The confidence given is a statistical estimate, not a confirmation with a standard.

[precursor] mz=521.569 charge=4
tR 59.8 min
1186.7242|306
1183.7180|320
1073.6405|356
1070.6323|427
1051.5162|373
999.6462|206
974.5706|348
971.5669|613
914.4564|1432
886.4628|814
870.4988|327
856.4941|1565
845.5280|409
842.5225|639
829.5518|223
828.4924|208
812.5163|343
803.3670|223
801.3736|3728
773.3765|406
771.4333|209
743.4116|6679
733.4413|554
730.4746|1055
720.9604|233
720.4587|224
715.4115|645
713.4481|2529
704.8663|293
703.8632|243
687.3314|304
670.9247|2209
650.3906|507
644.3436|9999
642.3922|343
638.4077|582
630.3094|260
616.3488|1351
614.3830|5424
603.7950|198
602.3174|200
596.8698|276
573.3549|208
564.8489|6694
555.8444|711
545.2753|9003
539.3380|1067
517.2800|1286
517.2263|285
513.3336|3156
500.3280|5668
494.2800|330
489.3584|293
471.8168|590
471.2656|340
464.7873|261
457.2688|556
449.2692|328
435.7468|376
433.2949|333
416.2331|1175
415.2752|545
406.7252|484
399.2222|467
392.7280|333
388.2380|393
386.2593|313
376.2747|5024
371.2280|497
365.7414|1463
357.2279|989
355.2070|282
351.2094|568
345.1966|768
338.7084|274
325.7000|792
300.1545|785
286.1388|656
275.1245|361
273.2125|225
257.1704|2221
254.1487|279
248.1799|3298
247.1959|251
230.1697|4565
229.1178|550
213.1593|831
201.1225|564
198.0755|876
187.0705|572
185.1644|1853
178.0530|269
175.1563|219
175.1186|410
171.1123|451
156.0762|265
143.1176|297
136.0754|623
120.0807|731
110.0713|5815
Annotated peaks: y1 376.27, y4 730.47, y4 2+ 365.74, y5 2+ 415.28, y6 2+ 471.82, y7 999.65, y7 2+ 500.33, y8 2+ 564.85, y9 2+ 614.38, y10 2+ 670.92, y11 2+ 720.46, b1 345.20, b2 416.23, b3 545.28, b4 644.34, b5 743.41, b6 856.49, y4-NH3 713.45, y4-NH3 2+ 357.23, y5-NH3 812.52, y8-H2O 2+ 555.84, a2 388.24, a3 517.28, a4 616.35, a5 715.41, int. GL-CO 143.12, int. GL 171.11, int. VL-CO 185.16, int. EG 187.07, int. EV-CO 201.12, int. VL 213.16, int. EV 229.12, int. VEG 286.14, int. AEV 300.15, int. PTR 355.21, int. AEVV 399.22, whole tag 230.17, y11 2+ iso1 720.96
First choice: (+229.16)-DAEVVLVEGLVPTRK(+229.16)
Match probability: 99%
Mods: a TMT 6/10/11-plex tag on the N-terminus and a TMT 6/10/11-plex tag on K15 | Matched intensity: 65% | Backbone bonds with an ion: 12 of 14 | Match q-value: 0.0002 | Measured neutral mass: 2082.247 Da | Order taken from the database: P12-R14

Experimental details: Digestion: trypsin.